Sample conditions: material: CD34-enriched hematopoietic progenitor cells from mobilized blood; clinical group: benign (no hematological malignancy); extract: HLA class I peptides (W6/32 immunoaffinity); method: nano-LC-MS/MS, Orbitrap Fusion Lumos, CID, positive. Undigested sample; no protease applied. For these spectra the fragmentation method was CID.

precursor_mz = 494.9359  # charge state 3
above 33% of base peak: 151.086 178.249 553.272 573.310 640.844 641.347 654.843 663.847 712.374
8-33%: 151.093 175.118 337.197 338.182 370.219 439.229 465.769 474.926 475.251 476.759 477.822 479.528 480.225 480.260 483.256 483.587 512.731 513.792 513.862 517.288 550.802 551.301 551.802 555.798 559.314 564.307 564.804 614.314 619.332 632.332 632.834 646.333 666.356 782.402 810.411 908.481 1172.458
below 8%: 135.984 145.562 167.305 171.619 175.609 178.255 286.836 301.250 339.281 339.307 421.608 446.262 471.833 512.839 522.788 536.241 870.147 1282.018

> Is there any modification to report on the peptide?
None to report.

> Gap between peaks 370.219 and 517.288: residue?
The gap equals 147.069 and corresponds to phenylalanine (F), which has a residue mass of 147.068.

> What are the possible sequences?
{"RVNFRGSLNTYR": 0.99}

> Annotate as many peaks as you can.
175.118,y1
338.182,y2
439.229,y3
553.272,y4
666.356,y5
810.411,y7
614.314,y10^2
663.847,y11^2
370.219,b3
517.288,b4
337.197,b5^2
465.769,b8^2
522.788,b9^2
573.310,b10^2
654.843,b11^2
536.241,y4-17
475.251,y8-17^2
564.307,b10-18^2
564.804,b10-17^2
646.333,b11-17^2

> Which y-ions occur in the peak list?
y1, y2, y3, y4, y5, y7, y10 and y11.